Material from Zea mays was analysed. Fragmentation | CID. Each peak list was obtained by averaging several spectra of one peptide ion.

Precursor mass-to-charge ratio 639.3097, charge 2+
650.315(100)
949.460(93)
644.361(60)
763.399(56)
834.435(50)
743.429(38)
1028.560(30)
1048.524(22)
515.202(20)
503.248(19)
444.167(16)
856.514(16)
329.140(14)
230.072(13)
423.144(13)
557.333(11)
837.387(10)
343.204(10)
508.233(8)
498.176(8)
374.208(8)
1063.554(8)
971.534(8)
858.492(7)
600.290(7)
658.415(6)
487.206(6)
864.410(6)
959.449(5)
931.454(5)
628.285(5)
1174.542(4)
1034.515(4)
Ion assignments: y3 +QAR (374.208) | y4 +E (503.248) | y5 +F (650.315) | y6 +I (763.399) | y7 +A (834.435) | y8 +D (949.460) | y9 +V (1048.524) | b2 +ND (230.072) | b3 +V (329.140) | b4 +D (444.167) | b5 +A (515.202) | b6 +I (628.285) | y8-H2O (931.454) | b5-NH3 (498.176) | a5 (487.206) | a6 (600.290)
Proposed sequence: NDVDAIFEQAR
Probability: 0.99
Could also be: n/a
PTMs: none; Molecular formula: C54H84N16O20; Theoretical neutral mass: 1276.6048 Da; Intensity explained: 64%; Bonds covered: 7 of 10; Stretches of unproven order: N1-D2, Q9-R11